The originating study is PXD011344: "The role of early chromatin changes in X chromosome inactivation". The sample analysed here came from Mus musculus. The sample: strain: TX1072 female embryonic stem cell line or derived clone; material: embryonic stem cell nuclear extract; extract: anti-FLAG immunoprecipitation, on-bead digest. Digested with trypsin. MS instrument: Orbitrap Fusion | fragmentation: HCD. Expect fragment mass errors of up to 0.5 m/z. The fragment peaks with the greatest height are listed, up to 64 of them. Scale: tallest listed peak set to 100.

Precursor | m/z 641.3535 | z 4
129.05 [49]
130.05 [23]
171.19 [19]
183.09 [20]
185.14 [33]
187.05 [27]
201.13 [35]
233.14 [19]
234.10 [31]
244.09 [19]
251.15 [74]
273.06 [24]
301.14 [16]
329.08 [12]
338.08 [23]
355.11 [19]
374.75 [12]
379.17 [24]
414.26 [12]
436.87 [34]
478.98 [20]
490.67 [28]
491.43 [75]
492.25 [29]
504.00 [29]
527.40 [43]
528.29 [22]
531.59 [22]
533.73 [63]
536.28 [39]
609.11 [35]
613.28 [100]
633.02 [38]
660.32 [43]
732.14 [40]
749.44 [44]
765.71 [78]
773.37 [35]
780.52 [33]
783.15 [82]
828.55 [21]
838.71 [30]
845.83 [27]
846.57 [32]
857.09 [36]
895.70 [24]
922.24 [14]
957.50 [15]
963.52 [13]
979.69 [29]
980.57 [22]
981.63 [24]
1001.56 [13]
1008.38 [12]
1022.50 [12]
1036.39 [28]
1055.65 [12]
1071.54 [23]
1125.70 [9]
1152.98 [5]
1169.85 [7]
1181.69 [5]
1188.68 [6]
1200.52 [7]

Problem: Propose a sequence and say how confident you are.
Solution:
- LHQLLDEDLRQTVEVLDKAQAK | 99%

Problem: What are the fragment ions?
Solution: 251.15 b2+ | 533.73 y14+++ | 129.05 y1-H2O+ | 660.32 y6+ | 527.40 y5-H2O+ | 732.14 b12++ | 773.37 y7+ | 436.87 y8++ | 979.69 y17++ | 1036.39 y18++ | 845.83 b14++ | 273.06 y5++ | 895.70 b15++ | 379.17 b3+ | 233.14 b2-H2O+ | 922.24 y16++ | 1001.56 y9+ | 329.08 y3-NH3+

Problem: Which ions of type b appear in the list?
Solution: b2, b3, b12, b14 and b15.

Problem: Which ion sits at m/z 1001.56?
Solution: For m/z 1001.56, the assignment is y9+: the last 9 residues (EVLDKAQAK), charge 1+.

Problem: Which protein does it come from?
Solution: E3 ubiquitin-protein ligase TRIM8 (Trim8, Q99PJ2), residues 239 to 260.

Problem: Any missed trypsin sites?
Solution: Number missed: 2, directly after R10 and K18.